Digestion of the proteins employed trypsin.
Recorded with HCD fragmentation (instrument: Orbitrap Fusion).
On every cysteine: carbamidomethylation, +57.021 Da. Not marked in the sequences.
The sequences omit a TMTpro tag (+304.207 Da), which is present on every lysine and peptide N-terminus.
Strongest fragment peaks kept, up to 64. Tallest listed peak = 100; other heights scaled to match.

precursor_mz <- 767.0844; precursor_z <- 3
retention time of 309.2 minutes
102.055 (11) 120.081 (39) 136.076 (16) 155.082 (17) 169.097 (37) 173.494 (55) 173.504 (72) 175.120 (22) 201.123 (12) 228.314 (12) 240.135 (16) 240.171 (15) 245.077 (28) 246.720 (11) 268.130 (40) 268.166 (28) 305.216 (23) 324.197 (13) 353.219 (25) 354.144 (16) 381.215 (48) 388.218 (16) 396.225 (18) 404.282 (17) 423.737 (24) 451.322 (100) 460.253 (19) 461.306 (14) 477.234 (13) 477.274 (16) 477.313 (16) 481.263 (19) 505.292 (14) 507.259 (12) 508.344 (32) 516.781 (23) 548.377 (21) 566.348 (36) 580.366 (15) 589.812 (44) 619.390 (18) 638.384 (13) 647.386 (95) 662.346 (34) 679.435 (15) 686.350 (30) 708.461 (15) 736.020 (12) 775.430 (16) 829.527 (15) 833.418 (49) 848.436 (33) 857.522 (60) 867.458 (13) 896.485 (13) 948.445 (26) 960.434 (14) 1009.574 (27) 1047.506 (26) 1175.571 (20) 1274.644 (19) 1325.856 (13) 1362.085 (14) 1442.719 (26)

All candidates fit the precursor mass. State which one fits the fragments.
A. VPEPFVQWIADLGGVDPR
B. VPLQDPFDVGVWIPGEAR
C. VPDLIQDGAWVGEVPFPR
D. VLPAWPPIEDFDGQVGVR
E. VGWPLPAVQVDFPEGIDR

Answer: E (VGWPLPAVQVDFPEGIDR).

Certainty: 0.99
Peak identities: 102.055 (Imm-E) | 120.081 (Imm-F) | 175.120 (y1) | 268.166 (int. PAV) | 305.216 (intact tag) | 396.225 (int. PAVQ) | 404.282 (b1) | 460.253 (y4) | 461.306 (b2) | 619.390 (a3) | 647.386 (b3) | 686.350 (y6) | 829.527 (a5) | 833.418 (y7) | 857.522 (b5) | 948.445 (y8) | 1047.506 (y9) | 1175.571 (y10) | 1274.644 (y11) | 1442.719 (y13)